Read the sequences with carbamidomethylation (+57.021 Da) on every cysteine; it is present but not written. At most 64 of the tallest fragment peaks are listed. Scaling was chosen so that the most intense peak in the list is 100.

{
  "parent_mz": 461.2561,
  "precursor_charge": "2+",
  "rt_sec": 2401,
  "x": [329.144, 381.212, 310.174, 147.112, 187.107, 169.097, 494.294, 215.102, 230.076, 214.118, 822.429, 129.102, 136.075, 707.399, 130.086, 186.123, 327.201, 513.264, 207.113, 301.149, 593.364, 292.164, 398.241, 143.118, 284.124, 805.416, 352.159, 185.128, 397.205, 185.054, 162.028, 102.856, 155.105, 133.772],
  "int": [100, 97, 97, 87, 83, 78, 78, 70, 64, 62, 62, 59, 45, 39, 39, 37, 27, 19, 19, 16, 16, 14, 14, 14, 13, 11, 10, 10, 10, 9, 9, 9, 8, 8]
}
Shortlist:
1. VDNVIAYK (prob. 0.99)
Mods: none; Molecular formula: C42H68N10O13; Calculated monoisotopic mass: 920.4967 Da; Precursor error: +1.0 ppm; Matched intensity: 85%; Bond coverage: 7 of 7; Precursor neutral mass: 920.498 Da; Stretches of unproven order: none
Peak annotations: y1-H2O (129.102), y1-NH3 (130.086), imm. Y (136.075), y1 (147.112), internal IA (185.128), internal NV-CO (186.123), a2 (187.107), internal NV (214.118), b2 (215.102), internal DN (230.076), y2-H2O (292.164), a3 (301.149), y2 (310.174), internal NVI (327.201), b3 (329.144), y3 (381.212), internal NVIA (398.241), y4 (494.294), y5 (593.364), y6 (707.399), y7-NH3 (805.416), y7 (822.429)

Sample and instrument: The digesting enzyme was trypsin. The mass spectrometer used was Q Exactive, with HCD as the fragmentation method.